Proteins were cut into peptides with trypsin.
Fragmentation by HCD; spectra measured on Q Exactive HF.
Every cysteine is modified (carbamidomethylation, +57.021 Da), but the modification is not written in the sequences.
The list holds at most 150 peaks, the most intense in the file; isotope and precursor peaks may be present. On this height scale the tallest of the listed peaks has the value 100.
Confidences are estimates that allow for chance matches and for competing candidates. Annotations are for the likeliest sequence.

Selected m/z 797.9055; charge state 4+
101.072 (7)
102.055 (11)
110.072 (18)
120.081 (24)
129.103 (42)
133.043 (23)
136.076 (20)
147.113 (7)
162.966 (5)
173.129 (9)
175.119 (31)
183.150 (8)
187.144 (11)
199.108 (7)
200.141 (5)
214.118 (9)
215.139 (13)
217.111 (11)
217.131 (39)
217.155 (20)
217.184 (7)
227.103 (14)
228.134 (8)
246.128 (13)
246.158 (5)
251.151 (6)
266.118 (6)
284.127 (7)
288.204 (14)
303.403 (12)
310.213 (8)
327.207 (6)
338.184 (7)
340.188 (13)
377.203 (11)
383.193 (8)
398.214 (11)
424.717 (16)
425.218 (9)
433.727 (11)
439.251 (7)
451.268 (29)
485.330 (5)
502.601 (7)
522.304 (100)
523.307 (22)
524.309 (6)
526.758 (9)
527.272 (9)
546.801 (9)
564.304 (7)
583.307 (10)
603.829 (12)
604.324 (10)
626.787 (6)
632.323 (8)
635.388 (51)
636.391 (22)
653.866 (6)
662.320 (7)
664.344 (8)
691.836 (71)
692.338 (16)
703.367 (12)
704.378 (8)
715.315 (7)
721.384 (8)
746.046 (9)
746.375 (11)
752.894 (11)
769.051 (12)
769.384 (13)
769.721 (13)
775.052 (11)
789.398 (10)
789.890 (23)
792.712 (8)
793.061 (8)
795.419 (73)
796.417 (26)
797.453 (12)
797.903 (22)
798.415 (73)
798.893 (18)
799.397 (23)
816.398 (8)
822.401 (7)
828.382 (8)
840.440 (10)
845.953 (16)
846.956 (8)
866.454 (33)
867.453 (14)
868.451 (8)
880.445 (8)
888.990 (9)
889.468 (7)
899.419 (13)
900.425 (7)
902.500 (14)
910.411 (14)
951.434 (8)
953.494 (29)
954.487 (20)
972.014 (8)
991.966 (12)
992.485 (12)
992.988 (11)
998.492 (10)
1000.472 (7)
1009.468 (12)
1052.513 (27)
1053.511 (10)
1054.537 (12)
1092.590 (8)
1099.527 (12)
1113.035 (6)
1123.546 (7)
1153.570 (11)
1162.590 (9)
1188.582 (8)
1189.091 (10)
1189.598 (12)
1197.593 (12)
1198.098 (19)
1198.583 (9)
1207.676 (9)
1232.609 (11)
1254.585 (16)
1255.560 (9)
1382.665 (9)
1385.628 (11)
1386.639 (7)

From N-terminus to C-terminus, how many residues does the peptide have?
Length: 28 residues.

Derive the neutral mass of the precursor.
Take the m/z, subtract 1.00728, multiply what remains by 4, and you get 3187.593 Da.

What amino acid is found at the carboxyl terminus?
Arginine, R.

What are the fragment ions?
175.12 y1; 288.20 y2; 451.27 y3; 522.30 y4; 635.39 y5; 795.42 y6; 398.21 y6 2+; 866.45 y7; 953.49 y8; 1254.59 y11; 1385.63 y12; 991.97 y17 2+; 664.34 b6; 383.19 b7 2+; 433.73 b8 2+; 1092.59 b10; 546.80 b10 2+; 603.83 b11 2+; 845.95 b15 2+; 564.30 b15 3+; 902.50 b16 2+; 746.05 b20 3+; 775.05 b21 3+; 1197.59 b22 2+; 424.72 b8-H2O 2+; 1153.57 b21-NH3 2+; 1188.58 b22-H2O 2+; 797.90 p 4+; 187.14 internal TI-CO; 200.14 internal LN-CO; 215.14 internal TI; 228.13 internal LN; 251.15 internal HI; 338.18 internal VHT; 102.06 Imm-E; 110.07 Imm-H; 133.04 Imm-C(cam); 136.08 Imm-Y; 425.22 b8-H2O 2+ 13C; 523.31 y4 13C; 524.31 y4 13C2; 636.39 y5 13C; 746.38 b20 3+ 13C; 796.42 y6 13C; 867.45 y7 13C; 868.45 y7 13C2; 1189.09 b22-H2O 2+ 13C; 1189.60 b22-H2O 2+ 13C2; 1198.10 b22 2+ 13C; 1386.64 y12 13C

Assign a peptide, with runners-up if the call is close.
1. N(+0.98)SKPVHTTILNPHIHLMGDESACIAYIR, 0.90

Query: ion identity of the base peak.
Peak m/z 522.304 -> y4: the last 4 residues (AYIR), charge 1+.

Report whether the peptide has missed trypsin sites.
No, none.

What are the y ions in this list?
y1, y2, y3, y4, y5, y6, y7, y8, y11, y12 and y17.